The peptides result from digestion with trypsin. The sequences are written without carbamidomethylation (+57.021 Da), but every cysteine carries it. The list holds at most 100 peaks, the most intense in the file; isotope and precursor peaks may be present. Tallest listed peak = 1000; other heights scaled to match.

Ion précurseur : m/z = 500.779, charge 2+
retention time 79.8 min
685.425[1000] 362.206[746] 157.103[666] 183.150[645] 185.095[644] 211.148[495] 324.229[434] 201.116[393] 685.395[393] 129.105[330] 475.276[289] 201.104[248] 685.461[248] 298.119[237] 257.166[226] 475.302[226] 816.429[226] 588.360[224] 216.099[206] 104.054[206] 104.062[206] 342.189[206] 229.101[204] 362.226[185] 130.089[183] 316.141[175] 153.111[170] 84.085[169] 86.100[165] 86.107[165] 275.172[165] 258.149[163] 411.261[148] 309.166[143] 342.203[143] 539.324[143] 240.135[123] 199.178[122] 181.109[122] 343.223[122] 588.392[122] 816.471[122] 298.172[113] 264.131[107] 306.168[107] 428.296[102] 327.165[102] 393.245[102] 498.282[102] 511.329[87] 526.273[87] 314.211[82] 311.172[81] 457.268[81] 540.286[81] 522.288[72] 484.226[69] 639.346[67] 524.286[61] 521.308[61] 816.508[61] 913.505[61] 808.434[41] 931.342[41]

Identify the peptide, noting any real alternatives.
1. SPMPLISQK | 99%

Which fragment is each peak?
104.054 M immonium, 130.089 y1-NH3, 185.095 b2, 258.149 y2-NH3, 275.172 y2, 298.119 b3-H2O, 314.211 internal LIS, 324.229 internal PLI, 343.223 y6(2+), 362.206 y3, 411.261 internal PLIS, 457.268 y8(2+), 526.273 b5, 539.324 internal PLISQ, 588.360 y5, 639.346 b6, 685.425 y6, 816.471 y7, 913.505 y8

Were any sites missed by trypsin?
No, none.

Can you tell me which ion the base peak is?
The peak at m/z 685.425 is the ion y6, which here means the last 6 residues (PLISQK), charge 1+.

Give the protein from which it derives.
Pyrroline-5-carboxylate reductase (proC, O25773, Helicobacter pylori), residues 131 to 139.

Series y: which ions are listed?
y2, y3, y5, y6, y7 and y8.